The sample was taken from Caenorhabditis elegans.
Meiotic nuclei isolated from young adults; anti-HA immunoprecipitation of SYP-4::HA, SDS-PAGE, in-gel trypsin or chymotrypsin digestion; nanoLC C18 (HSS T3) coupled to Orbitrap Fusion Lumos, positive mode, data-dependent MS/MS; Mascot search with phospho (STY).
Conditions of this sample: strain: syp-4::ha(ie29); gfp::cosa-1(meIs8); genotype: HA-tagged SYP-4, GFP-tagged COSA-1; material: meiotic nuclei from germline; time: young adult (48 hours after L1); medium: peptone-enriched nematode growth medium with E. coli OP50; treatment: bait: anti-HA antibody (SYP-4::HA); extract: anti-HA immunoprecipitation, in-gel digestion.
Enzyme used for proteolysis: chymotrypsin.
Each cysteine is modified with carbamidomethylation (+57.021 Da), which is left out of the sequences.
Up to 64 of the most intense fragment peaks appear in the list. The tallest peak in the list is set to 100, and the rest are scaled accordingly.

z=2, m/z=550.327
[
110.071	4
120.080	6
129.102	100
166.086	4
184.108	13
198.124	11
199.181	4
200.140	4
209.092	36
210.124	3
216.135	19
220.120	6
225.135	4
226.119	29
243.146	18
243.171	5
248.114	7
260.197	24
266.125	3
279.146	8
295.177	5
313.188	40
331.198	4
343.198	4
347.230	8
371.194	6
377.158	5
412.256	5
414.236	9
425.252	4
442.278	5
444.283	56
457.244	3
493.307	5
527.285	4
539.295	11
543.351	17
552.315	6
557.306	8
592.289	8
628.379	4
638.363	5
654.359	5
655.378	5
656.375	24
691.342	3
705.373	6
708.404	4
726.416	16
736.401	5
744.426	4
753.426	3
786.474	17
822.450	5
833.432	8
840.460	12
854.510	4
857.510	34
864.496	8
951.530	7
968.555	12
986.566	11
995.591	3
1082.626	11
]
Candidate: NKAKDVPSKL
Confidence: 0.99
Competing matches: nothing close
PTMs: none; Chemical formula: C48H86N14O15; Calculated monoisotopic mass: 1098.6397 Da; Share of listed intensity explained: 57%; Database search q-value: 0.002
Assigned peaks: y4+ (444.283); int PSK (313.188); y8+ (857.510); b2-NH3+ (226.119); b6+ (656.375); y2+ (260.197); int SK (216.135); b2+ (243.146); y5+ (543.351); y7+ (786.474); b8+ (840.460); b9+ (968.555); int SK-H2O (198.124); b5-H2O+ (539.295); int AKDV (414.236); y3+ (347.230); b5+ (557.306); b9-NH3+ (951.530); y9++ (493.307); b7-NH3+ (736.401); b4+ (442.278); b8-H2O+ (822.450); int PSK-H2O (295.177); b6-H2O+ (638.363); y2-NH3+ (243.171); int VPSK (412.256); a6+ (628.379); int KA (200.140); b2-H2O+ (225.135); b4-NH3+ (425.252); int KDV (343.198); b7+ (753.426)